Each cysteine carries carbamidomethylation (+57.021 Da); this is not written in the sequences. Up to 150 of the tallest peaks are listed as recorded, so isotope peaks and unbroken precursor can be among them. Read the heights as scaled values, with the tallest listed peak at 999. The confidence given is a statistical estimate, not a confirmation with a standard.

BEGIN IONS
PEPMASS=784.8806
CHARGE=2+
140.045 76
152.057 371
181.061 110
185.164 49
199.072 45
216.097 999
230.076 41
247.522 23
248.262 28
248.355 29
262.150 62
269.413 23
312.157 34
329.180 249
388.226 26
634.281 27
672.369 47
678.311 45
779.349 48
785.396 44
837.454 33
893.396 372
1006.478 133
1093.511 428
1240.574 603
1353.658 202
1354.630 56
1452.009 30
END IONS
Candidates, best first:
1. SQIFSINTETGESR: 0.99
Modified residues: none
Chemical formula: C65H105N19O26
Calculated monoisotopic mass: 1567.7478 Da
Intensity explained: 76%
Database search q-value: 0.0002
Protein match: WD_REPEATS_REGION domain-containing protein (CELE_K05C4.5, Q9XUU8)
Protein's organism: Caenorhabditis elegans
Precursor neutral mass: 1567.747 Da
Fragment matches: y2 (262.15), y6 (678.31), y7 (779.35), y8 (893.40), y9 (1006.48), y10 (1093.51), y11 (1240.57), y12 (1353.66), b2 (216.10), b3 (329.18), b2-NH3 (199.07), b3-NH3 (312.16)

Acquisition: Source species: Caenorhabditis elegans. The proteins had been digested by trypsin. Instrument: Q Exactive. These are deconvoluted peaks, so an ion of higher charge, the precursor included, can appear at its 1+ m/z.